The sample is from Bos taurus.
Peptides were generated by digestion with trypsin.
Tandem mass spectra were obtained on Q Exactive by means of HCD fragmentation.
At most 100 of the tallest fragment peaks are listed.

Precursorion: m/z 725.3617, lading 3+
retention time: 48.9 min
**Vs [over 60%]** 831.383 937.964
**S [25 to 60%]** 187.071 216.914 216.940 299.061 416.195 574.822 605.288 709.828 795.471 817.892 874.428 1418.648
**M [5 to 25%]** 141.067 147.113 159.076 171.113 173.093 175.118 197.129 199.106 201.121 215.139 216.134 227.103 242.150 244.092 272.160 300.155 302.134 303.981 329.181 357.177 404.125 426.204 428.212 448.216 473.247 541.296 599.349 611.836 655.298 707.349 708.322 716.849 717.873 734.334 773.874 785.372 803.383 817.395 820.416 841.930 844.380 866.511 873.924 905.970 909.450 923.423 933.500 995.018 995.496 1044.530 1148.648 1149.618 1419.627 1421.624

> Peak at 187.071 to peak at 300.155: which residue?
The gap is 113.084, which matches leucine or isoleucine (L/I), residue mass 113.084.

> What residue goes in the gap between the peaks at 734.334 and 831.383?
Gap of 97.049 observed, consistent with residue mass 97.053 for proline (P).

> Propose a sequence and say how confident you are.
GEIGALSKPETM(+15.99)LPESENQK
Confidence: 0.99

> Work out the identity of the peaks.
147.113 (y1), 159.076 (a2), 187.071 (b2), 242.150 (internal IGA), 272.160 (a3), 300.155 (b3), 329.181 (a4), 357.177 (b4), 416.195 (y7^2), 428.212 (b5), 541.296 (b6), 605.288 (y5), 709.828 (y12^2), 734.334 (y6), 773.874 (y13^2), 817.395 (y14^2), 817.892 (y14^2 M+1), 831.383 (y7), 841.930 (y15-64^2), 873.924 (y15^2), 874.428 (y15^2 M+1), 909.450 (y16^2), 937.964 (y17^2), 1418.648 (y12)
Likely also present: TAEPGQAPVPVEVR [z=2] - 173.093 (b2), 175.118 (y1), 302.134 (b3), 599.349 (y5), 795.471 (y7), 866.511 (y8), 1148.648 (y11)